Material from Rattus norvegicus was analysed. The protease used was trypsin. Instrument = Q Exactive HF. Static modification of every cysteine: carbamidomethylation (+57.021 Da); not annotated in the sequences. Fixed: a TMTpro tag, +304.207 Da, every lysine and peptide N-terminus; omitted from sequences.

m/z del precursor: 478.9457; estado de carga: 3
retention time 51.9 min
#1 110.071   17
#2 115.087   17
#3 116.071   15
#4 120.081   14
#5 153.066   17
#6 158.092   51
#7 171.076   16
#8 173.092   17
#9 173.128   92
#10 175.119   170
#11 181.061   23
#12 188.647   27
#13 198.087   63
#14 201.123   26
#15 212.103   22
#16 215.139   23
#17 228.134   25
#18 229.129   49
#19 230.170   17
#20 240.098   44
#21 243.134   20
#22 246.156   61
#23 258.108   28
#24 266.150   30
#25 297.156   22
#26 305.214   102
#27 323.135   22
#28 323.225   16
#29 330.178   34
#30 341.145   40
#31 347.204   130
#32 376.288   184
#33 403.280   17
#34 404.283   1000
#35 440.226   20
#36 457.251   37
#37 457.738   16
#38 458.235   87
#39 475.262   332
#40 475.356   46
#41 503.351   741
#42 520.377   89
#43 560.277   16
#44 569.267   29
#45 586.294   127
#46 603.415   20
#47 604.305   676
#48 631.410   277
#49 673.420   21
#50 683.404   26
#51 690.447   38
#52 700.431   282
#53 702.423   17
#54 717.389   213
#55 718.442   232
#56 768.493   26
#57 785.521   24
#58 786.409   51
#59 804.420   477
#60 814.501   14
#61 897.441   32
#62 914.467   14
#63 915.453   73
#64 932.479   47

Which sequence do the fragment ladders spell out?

A precursor at m/z 478.9457 with charge 3+ means a neutral mass of 1433.815 Da.

From the C-terminus, the y series, with water plus one proton (19.018) as its origin:
y1 175.119: +156.101 = R
y2 246.156: +71.037 = A
y3 347.204: +101.048 = T
y4 475.262: +128.058 = Q
y5 604.305: +129.043 = E
y6 717.389: +113.084 = L/I
y7 804.420: +87.031 = S
y8 932.479: +128.059 = Q
Last y ion to whole peptide (MH+): 502.34 = possibly V + V, after taking off the terminal +304.21

b ladder, read from the N-terminal end, beginning with a proton (1.007):
b1 404.283: +403.276 = V with the terminal +304.21
b2 503.351: +99.068 = V
b3 631.410: +128.059 = Q
b4 718.442: +87.032 = S

VVQSLEQTAR is the matched peptide, and its calculated mass is 1433.816 Da. The steps do not tell L from I, so the letters chosen there are not shown by the ladders.

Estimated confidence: very high, 99%
Annotated peaks: 404.283 is b1 | 503.351 is b2 | 604.305 is y5 | 804.420 is y7 | 475.262 is y4 | 700.431 is b4-H2O | 631.410 is b3 | 718.442 is b4 | 717.389 is y6 | 376.288 is a1 | 175.119 is y1 | 347.204 is y3 | 586.294 is y5-H2O | 305.214 is whole tag | 173.128 is internal SL-CO | 458.235 is y4-NH3 | 915.453 is y8-NH3 | 246.156 is y2 | 158.092 is y1-NH3 | 786.409 is y7-H2O | 229.129 is y2-NH3 | 932.479 is y8 | 475.356 is a2 | 240.098 is internal EQ-H2O | 690.447 is a4 | 457.251 is y4-H2O | 330.178 is y3-NH3 | 258.108 is internal EQ | 201.123 is internal SL | 228.134 is internal VQ | 215.139 is internal LE-CO | 243.134 is internal LE | 603.415 is a3 | 173.092 is internal TA | 457.738 is y8-H2O++ | 914.467 is y8-H2O | 814.501 is b5-NH3